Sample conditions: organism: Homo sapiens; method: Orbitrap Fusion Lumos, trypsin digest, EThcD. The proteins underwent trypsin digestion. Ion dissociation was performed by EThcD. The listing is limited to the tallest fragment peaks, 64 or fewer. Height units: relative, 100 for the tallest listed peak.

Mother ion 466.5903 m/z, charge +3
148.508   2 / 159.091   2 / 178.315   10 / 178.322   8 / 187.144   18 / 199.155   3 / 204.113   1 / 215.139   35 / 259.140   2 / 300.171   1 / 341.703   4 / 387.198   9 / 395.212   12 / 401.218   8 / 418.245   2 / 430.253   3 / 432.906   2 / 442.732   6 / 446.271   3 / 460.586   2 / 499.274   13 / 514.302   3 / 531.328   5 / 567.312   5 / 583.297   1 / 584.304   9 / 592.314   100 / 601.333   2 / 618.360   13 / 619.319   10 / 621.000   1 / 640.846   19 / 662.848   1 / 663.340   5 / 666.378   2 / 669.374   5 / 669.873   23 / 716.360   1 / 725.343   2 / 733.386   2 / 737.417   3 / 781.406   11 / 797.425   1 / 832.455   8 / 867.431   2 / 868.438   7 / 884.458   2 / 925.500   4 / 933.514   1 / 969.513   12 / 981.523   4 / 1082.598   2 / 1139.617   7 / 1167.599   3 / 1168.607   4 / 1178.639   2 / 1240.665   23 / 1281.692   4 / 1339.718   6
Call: TLWISDVHLGTR, high
PTMs: none | Elemental formula: C63H100N18O18 | Monoisotopic mass: 1396.7463 Da | Error: +2.0 ppm | Cleavages seen: 11 of 11 | Stretches of unproven order: none
Marked peaks:
- y4, 446.271
- y6++, 341.703
- y7, 797.425
- y8, 884.458
- y8++, 442.732
- y9++, 499.274
- y10++, 592.314
- y10+++, 395.212
- y11+++, 432.906
- z4, 430.253
- z5, 567.312
- z6, 666.378
- z7, 781.406
- z8, 868.438
- z9, 981.523
- z10, 1167.599
- z10++, 584.304
- z11++, 640.846
- b2, 215.139
- b3, 401.218
- b4, 514.302
- b5, 601.333
- b6, 716.360
- c3, 418.245
- c4, 531.328
- c5, 618.360
- c6, 733.386
- c7, 832.455
- c8, 969.513
- c9, 1082.598
- c10, 1139.617
- c11, 1240.665
- y2-NH3, 259.140
- y8-NH3, 867.431
- z10+H, 1168.607
- z11+H, 1281.692
- a2, 187.144
- p-H2O+++, 460.586
- int. LW, 300.171